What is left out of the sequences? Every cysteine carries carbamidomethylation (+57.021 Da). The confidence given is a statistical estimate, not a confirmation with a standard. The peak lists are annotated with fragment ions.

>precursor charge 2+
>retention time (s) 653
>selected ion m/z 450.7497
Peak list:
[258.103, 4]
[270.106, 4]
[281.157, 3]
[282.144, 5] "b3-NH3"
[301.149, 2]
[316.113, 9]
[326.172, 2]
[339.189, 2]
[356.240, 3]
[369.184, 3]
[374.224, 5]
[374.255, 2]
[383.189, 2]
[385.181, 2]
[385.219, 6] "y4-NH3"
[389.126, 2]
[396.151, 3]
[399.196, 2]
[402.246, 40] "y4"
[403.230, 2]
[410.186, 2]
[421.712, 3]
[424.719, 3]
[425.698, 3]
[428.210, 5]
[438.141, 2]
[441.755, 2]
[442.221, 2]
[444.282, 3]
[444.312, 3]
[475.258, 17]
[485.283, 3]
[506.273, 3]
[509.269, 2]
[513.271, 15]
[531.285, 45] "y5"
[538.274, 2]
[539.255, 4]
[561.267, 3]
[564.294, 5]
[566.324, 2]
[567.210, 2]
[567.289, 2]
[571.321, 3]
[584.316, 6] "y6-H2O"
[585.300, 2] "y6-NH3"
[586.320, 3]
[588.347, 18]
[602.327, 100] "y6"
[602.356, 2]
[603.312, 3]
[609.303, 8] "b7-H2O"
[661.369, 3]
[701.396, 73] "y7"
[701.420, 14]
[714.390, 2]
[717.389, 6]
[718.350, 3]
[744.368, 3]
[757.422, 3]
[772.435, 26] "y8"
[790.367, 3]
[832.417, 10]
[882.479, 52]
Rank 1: QAVAEGAVR (0.99)
PTMs: none
Formula: C37H65N13O13
Bond coverage: 5 of 8
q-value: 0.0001
Residues whose order the peaks leave open: G6-R9

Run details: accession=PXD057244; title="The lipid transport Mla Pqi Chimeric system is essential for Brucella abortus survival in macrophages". Sample from Brucella abortus. Recorded for this sample: material: cell lysate; extract: Strep-tag affinity pull-down of MpcA (MagStrep XT beads). Proteolysis: trypsin. The instrument used was timsTOF Pro.